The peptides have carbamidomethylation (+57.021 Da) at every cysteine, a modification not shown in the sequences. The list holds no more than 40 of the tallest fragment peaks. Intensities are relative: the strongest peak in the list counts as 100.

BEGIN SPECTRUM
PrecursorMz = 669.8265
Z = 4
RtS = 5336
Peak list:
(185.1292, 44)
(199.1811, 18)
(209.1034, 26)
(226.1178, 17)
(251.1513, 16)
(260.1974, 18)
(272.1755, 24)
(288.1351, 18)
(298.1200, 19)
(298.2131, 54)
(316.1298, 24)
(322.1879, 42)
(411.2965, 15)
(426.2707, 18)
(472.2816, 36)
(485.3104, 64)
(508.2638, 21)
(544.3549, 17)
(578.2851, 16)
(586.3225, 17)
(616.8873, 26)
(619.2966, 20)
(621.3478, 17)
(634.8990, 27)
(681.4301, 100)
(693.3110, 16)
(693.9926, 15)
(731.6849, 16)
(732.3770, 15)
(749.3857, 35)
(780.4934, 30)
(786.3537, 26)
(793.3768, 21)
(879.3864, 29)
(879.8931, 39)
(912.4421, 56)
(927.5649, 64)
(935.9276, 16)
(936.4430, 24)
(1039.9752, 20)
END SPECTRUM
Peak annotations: 260.20 is y2 +LK; 472.28 is y4 +PS[Formyl]; 586.32 is y5 +N; 749.39 is y6 +Y; 912.44 is y7 +Y; 578.29 is y9^2+ +DK
Sequences that fit:
#1 GLEWLAHIWWNDDKYYNPS[Formyl]LK [about even, 40%]
Observed mass: 2675.277 Da

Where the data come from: Taxonomy: Mus musculus. Protease for the digest: trypsin. Measured on Q Exactive HF (HCD).